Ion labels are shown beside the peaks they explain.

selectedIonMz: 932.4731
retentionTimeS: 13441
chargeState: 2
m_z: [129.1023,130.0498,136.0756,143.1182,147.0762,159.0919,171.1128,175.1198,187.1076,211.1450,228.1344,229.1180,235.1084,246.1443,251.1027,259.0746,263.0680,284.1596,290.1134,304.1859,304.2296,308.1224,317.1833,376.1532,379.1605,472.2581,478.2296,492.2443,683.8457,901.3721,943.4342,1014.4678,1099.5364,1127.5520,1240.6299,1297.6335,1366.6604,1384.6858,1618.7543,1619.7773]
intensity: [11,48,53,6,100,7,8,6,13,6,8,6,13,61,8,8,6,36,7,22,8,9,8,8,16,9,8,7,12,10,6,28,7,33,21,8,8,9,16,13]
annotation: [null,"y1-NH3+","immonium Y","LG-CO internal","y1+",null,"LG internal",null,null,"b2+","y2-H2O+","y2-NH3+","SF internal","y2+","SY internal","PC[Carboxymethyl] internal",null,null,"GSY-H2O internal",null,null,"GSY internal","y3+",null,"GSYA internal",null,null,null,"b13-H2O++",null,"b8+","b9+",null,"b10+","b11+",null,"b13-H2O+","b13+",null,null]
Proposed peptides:
  LPC[Carboxymethyl]SFVTHALLGSYAVQ: confident
Modified residues: carboxymethylation on C3 | Elemental formula: C85H130N20O25S | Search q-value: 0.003 | Neutral mass: 1862.932 Da | Peptide ends: one end was not made by the enzyme | Order taken from the database: L1-P2, C3-H8, G12-S13

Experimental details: Species in the dataset: Callithrix jacchus and Mus musculus. The study tracks how the protein composition of the postsynaptic density changes during brain development in mice (2 to 12 weeks) and common marmosets (0 to 24 months) using label-free proteomics of purified postsynaptic density fractions. This dataset holds a single marmoset brain run, so it supports no within-dataset comparison. The sample: health: normal; time: adult; extract: postsynaptic density fraction. Digestion of the proteins employed trypsin. Spectra from Q Exactive HF-X, fragmentation method HCD.